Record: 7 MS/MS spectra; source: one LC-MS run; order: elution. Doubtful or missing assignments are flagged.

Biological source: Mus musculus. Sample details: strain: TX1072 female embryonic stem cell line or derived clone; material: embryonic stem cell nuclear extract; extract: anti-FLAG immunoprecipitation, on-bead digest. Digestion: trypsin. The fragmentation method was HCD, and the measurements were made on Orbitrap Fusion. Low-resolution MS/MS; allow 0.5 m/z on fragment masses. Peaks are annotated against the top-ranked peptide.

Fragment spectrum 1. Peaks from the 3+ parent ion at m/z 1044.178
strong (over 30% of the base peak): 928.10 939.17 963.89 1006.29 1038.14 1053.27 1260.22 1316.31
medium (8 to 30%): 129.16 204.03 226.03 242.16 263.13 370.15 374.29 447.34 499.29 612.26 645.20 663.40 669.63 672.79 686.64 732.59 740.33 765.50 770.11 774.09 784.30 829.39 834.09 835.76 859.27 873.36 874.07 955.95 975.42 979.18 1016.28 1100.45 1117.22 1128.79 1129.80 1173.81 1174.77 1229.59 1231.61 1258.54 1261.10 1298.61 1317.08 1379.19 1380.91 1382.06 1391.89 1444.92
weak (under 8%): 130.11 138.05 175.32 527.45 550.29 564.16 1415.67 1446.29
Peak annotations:
- 175.32: y1+
- 374.29: y4+
- 873.36: y9+
- 550.29: y11++
- 955.95: y18++
- 1053.27: y20++
- 1117.22: y21++
- 1173.81: y22++
- 1316.31: y25++
- 1380.91: y26++
- 1444.92: y27++
- 963.89: y27+++
- 1006.29: y28+++
- 242.16: b2+
- 370.15: b3+
- 499.29: b4+
- 612.26: b5+
- 784.30: b7+
- 1016.28: b18++
- 1038.14: precursor-H2O+++
First choice: LQKELGDIQGHSRPVNEEPEPSEADAAGR picked at isotope +1
Probability: 45%
Close rivals: LQKELGDIQ(+0.98)GHSRPVNEEPEPSEADAAGR - 35%

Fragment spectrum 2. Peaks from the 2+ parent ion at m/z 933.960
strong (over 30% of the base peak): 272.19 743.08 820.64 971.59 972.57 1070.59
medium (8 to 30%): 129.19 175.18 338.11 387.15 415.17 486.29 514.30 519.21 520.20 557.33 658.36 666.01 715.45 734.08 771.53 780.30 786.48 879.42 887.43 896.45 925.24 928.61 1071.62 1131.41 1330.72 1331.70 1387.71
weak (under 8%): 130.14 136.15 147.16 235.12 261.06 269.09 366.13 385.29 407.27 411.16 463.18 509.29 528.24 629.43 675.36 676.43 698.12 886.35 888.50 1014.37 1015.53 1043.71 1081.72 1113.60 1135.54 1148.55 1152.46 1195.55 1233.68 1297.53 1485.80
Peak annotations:
- 175.18: y1+
- 272.19: y2+
- 385.29: y3+
- 486.29: y4+
- 557.33: y5+
- 658.36: y6+
- 715.45: y7+
- 786.48: y8+
- 971.59: y10+
- 1070.59: y11+
- 1233.68: y12+
- 1330.72: y13+
- 666.01: y13++
- 1387.71: y14+
- 743.08: y15++
- 771.53: y16++
- 269.09: b3+
- 896.45: b10+
- 1152.46: b13+
- 734.08: y15-H2O++
- 366.13: b5-NH3+
- 463.18: b6-NH3+
- 519.21: b7-H2O+
- 520.20: b7-NH3+
- 780.30: b9-NH3+
- 879.42: b10-NH3+
- 1135.54: b13-NH3+
- 509.29: a7+
- 925.24: precursor-H2O++
- 136.15: imm(Y)
- 972.57: y10+ isotope
- 1071.62: y11+ isotope
- 1331.70: y13+ isotope
First choice: N(-17.03)GNGGPGPYVGQAGTATLPR
Probability: 35%
Close rivals: NGN(-17.03)GGPGPYVGQAGTATLPR - 35%

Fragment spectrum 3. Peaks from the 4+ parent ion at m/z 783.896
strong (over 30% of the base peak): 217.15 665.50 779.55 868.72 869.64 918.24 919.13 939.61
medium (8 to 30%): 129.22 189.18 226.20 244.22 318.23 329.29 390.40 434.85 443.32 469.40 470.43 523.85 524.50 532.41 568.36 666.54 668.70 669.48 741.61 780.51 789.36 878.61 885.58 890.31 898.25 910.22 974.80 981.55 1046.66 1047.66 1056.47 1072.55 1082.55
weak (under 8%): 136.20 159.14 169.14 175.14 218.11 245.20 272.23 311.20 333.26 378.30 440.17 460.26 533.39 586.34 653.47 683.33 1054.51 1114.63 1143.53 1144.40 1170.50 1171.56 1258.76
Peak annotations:
- 244.22: y2+
- 469.40: y4+
- 568.36: y5+
- 665.50: y6+
- 333.26: y6++
- 779.55: y7+
- 390.40: y7++
- 878.61: y8+
- 1046.66: y10+
- 523.85: y10++
- 1258.76: y12+
- 869.64: y16++
- 918.24: y17++
- 974.80: y18++
- 939.61: y27+++
- 217.15: b2+
- 318.23: b3+
- 586.34: b6+
- 1072.55: b11+
- 129.22: y1-H2O+
- 226.20: y2-H2O+
- 1054.51: b11-H2O+
- 189.18: a2+
- 470.43: y4+ isotope
- 666.54: y6+ isotope
- 1047.66: y10+ isotope
First choice: SETPGNSSSPQLLPPKSS(+79.97)PDPAVNPVPKPK
Probability: 70%
Close rivals: SETPGNSSSPQLLPPKS(+79.97)SPDPAVNPVPKPK - 25%

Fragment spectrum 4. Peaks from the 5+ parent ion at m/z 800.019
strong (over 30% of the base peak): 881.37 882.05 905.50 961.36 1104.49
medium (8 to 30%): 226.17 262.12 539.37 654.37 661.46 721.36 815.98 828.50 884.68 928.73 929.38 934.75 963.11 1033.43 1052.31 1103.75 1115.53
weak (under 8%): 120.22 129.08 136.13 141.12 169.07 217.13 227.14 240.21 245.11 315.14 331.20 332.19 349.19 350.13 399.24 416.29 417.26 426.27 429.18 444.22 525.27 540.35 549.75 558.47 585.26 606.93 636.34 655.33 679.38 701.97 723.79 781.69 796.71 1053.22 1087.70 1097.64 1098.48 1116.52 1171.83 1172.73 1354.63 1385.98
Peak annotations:
- 426.27: y4+
- 539.37: y5+
- 654.37: y6+
- 815.98: y22+++
- 928.73: y26+++
- 1103.75: y31+++
- 262.12: b2+
- 349.19: b3+
- 1115.53: b10+
- 558.47: b10++
- 606.93: b11++
- 1354.63: b13+
- 636.34: y6-H2O+
- 245.11: b2-NH3+
- 331.20: b3-H2O+
- 444.22: b4-H2O+
- 1098.48: b10-NH3+
- 881.37: y24+++ or b8-H2O+
- 136.13: imm(Y)
- 350.13: b3+ isotope
- 540.35: y5+ isotope
- 655.33: y6+ isotope
- 1116.52: b10+ isotope
First choice: FNSLPKPDSEPAAPVGYKRPGSSRPASWTLFDLPGPR picked at isotope +1
Probability: 90%

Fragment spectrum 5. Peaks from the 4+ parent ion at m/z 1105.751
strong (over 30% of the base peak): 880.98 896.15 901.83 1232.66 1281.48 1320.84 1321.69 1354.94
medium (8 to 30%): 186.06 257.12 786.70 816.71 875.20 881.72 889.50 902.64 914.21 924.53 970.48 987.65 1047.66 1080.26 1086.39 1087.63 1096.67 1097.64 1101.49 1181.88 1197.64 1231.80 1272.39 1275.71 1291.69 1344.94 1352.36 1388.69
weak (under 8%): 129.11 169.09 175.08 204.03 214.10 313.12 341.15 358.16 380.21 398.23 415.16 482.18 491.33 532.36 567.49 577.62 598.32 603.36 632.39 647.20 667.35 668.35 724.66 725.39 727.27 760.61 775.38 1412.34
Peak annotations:
- 175.08: y1+
- 970.48: y7+
- 1272.39: y21++
- 1320.84: y22++
- 880.98: y22+++
- 924.53: y23+++
- 1232.66: y32+++
- 1281.48: y33+++
- 1354.94: y35+++
- 1388.69: y36+++
- 186.06: b2+
- 257.12: b3+
- 358.16: b4+
- 415.16: b5+
- 725.39: b7+
- 169.09: b2-NH3+
- 341.15: b4-NH3+
- 398.23: b5-NH3+
- 987.65: b19++ or y15++
- 1080.26: y17++ or b11-H2O+
First choice: ANATGYFSGNDHNVVTMPPTADGKHTYTSWDLEDMEKYR picked at isotope +1
Probability: 95%

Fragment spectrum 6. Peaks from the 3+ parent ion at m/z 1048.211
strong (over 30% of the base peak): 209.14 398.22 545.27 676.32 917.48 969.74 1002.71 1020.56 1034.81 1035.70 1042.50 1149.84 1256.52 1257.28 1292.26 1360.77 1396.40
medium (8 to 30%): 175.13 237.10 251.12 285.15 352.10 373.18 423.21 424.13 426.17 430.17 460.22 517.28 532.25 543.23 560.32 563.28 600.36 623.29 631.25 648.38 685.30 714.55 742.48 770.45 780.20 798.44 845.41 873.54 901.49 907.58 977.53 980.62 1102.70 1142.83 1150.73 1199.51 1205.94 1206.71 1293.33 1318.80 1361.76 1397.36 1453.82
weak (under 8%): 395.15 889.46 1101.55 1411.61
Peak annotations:
- 175.13: y1+
- 1149.84: y21++
- 1256.52: y23++
- 1292.26: y24++
- 1360.77: y25++
- 1396.40: y26++
- 1453.82: y27++
- 969.74: y27+++
- 1002.71: y28+++
- 237.10: b2+
- 352.10: b3+
- 423.21: b4+
- 560.32: b5+
- 631.25: b6+
- 845.41: b8+
- 1411.61: b14-NH3+
- 209.14: a2+
- 395.15: a4+
- 532.25: a5+
- 907.58: y16++ or y25+++
- 1042.50: precursor-H2O+++
- 424.13: b4+ isotope
First choice: HVDAHATLNDGVVVQVMGLLSNNN(+0.98)QALRR
Probability: 20%
Close rivals: HVDAHATLNDGVVVQVMGLLSNNNQ(+0.98)ALRR - 20%; HVDAHATLNDGVVVQVMGLLSNN(+0.98)NQALRR - 15%; HVDAHATLNDGVVVQVMGLLSN(+0.98)NNQALRR - 15%

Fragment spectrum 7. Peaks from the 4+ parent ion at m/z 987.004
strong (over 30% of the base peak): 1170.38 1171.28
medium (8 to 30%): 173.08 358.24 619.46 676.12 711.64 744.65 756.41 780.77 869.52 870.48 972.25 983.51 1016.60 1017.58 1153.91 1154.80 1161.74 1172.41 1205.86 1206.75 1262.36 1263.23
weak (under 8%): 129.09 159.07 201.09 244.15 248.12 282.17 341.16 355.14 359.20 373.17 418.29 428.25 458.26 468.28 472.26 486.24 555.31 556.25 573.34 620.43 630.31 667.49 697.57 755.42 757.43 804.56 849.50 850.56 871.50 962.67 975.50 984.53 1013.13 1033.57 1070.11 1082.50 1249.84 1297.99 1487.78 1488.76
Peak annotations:
- 248.12: y2+
- 418.29: y4+
- 755.42: y7+
- 870.48: y8+
- 983.51: y9+
- 1082.50: y10+
- 1013.13: y19++
- 1070.11: y20++
- 1170.38: y22++
- 780.77: y22+++
- 1205.86: y23++
- 1262.36: y24++
- 1297.99: y25++
- 1153.91: y33+++
- 201.09: b2+
- 373.17: b4+
- 486.24: b5+
- 573.34: b6+
- 619.46: b12++
- 711.64: b14++
- 129.09: y1-H2O+
- 355.14: b4-H2O+
- 468.28: b5-H2O+
- 555.31: b6-H2O+
- 173.08: a2+
- 458.26: a5+
- 676.12: b13++ or y19+++
- 871.50: y8+ isotope
- 984.53: y9+ isotope
First choice: SIDGLSPDKPLNLALAPCNSTGREPDLSVLDSSYGITK picked at isotope +1
Probability: 55%
Close rivals: SIDGLSPDKPLNLALAPCN(+0.98)STGREPDLSVLDSSYGITK - 20%; SIDGLSPDKPLN(+0.98)LALAPCNSTGREPDLSVLDSSYGITK - 10%